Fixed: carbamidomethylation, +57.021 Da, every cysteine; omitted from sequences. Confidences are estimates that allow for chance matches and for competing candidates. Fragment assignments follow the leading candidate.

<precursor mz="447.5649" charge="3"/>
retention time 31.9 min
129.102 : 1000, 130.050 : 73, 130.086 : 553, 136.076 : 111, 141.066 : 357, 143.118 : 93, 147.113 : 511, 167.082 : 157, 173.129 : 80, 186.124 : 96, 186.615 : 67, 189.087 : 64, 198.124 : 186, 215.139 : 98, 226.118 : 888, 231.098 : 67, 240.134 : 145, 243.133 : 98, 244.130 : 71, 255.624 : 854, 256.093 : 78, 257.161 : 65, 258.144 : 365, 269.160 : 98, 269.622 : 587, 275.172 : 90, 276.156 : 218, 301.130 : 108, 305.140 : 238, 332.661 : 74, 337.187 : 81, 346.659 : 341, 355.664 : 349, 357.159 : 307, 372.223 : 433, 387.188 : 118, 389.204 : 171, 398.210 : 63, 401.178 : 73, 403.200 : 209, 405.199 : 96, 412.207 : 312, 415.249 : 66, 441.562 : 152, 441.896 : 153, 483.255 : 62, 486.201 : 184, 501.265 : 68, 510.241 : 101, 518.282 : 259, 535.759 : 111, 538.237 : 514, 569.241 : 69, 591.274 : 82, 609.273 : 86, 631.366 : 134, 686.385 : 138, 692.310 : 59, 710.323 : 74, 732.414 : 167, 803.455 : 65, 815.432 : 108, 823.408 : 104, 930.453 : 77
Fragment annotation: 147.113 is y1, 276.156 is y2, 405.199 is y3, 518.282 is y4, 631.366 is y5, 732.414 is y6, 803.455 is y7, 401.178 is b3, 538.237 is b4, 269.622 is b4^2, 609.273 is b5, 305.140 is b5^2, 710.323 is b6, 355.664 is b6^2, 823.408 is b7, 412.207 is b7^2, 129.102 is y1-H2O, 130.086 is y1-NH3, 258.144 is y2-H2O, 387.188 is y3-H2O, 692.310 is b6-H2O, 346.659 is b6-H2O^2, 403.200 is b7-H2O^2, 510.241 is a4, 441.562 is prec-H2O^3, 215.139 is internal TL, 243.133 is internal LE, 441.896 is prec-H2O^3 iso1
Possible sequences:
  DREHATLLEEK: 0.99
PTMs: none; Error: -0.2 ppm; Backbone bonds with an ion: 8 of 10; Order taken from the database: D1-E3

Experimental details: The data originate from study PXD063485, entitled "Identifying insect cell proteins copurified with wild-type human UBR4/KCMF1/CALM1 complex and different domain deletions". Biological source: Trichoplusia ni. The sample: strain: High Five cells; material: purified recombinant human UBR4/KCMF1/CALM1 complex with copurified insect proteins; extract: HisTrap affinity and size-exclusion purification. Proteolysis: trypsin. Precursors were fragmented using HCD; instrument: Orbitrap Exploris 480.